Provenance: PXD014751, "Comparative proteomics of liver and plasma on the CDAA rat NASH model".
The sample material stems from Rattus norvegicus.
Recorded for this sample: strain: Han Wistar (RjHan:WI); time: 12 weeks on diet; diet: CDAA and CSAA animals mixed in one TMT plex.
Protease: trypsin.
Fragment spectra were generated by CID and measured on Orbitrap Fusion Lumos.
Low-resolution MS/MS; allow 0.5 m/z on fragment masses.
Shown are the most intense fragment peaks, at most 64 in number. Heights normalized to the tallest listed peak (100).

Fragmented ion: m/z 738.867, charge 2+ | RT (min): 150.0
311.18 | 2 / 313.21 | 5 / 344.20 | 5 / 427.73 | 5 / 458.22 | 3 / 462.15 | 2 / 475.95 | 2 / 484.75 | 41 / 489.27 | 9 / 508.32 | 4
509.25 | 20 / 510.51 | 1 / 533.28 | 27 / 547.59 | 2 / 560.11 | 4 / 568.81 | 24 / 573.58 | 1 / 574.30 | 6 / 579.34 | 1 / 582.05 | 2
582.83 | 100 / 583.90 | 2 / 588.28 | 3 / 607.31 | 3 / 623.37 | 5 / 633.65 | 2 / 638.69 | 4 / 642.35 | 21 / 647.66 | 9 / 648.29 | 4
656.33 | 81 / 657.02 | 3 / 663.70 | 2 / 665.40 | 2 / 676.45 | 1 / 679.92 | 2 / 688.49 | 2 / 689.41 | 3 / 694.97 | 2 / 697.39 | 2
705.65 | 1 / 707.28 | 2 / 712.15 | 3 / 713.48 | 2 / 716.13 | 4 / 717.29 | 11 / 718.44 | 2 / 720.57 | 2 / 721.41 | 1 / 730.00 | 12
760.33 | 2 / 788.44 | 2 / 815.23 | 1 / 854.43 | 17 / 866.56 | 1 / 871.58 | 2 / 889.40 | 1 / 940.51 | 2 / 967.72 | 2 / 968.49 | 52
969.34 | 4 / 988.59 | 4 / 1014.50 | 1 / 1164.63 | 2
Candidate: (+229.16)-GSDVEHNPVFF - confident, 99%
Monoisotopic mass: 1475.7248 Da
Explained intensity: 72%
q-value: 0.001
Protein: Xaa-Pro aminopeptidase 1 (Xpnpep1, O54975)
Protein positions: 213-223
Taxon: Rattus norvegicus
Termini: one end was not made by the enzyme
Residues the ladder does not order: G1-D3
Annotated peaks:
ion	m/z
y2	313.21
b7++	484.75
b3	489.27
y4	509.25
b8++	533.28
b9++	582.83
b4	588.28
y5	623.37
b10++	656.33
a5	689.41
b5	717.29
b5 13C	718.44
prec-H2O++	730.00
b6	854.43
a7	940.51
b7	968.49
b7 13C	969.34
y8	988.59
b9	1164.63